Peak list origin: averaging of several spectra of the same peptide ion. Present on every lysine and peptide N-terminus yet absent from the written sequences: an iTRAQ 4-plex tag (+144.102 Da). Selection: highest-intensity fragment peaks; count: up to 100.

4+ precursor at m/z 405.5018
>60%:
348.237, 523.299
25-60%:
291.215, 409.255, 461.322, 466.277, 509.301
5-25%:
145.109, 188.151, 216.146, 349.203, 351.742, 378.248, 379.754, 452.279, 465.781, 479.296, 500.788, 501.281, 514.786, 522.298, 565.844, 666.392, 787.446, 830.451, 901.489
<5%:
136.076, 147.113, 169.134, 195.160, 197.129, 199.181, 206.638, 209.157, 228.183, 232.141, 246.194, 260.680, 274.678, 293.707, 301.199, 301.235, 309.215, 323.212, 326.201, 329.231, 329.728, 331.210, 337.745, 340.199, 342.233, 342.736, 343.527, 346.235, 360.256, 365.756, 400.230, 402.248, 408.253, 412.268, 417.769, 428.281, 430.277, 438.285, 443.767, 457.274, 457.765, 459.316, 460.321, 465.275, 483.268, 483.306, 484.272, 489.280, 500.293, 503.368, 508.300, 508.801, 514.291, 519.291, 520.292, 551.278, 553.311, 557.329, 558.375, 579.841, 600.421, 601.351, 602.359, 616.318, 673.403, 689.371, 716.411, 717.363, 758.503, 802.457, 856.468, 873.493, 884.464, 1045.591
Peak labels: 291.22 [y1 +K]; 348.24 [y2 +G]; 461.32 [y3 +L]; 216.15 [b1 +A]; 329.23 [b2 +L]; 430.28 [b3 +T]; 351.74 [b4(2+) +K]; 409.26 [b5(2+) +D]; 466.28 [b6(2+) +N]; 1045.59 [b7 +N]; 523.30 [b7(2+)]; 579.84 [b8(2+) +L]; 331.21 [y2-17]; 412.27 [b3-18]; 342.74 [b4-18(2+)]; 457.27 [b6-18(2+)]; 457.77 [b6-17(2+)]; 514.29 [b7-18(2+)]; 514.79 [b7-17(2+)]; 188.15 [a1]; 301.24 [a2]; 489.28 [internal TKD]; 602.36 [internal LTKD]; 616.32 [internal KDNN]; 145.11 [intact tag]
Assignment: ALTKDNNLLGK
Certainty: firm
Chemical formula: C63[13C]9H127N18[15N]3O20 | Theoretical neutral mass: 1617.9779 Da | Intensity explained: 60% | Bond coverage: 10 of 10 | Order taken from the database: none

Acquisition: The sample was sourced from Plasmodium falciparum. These are HCD spectra.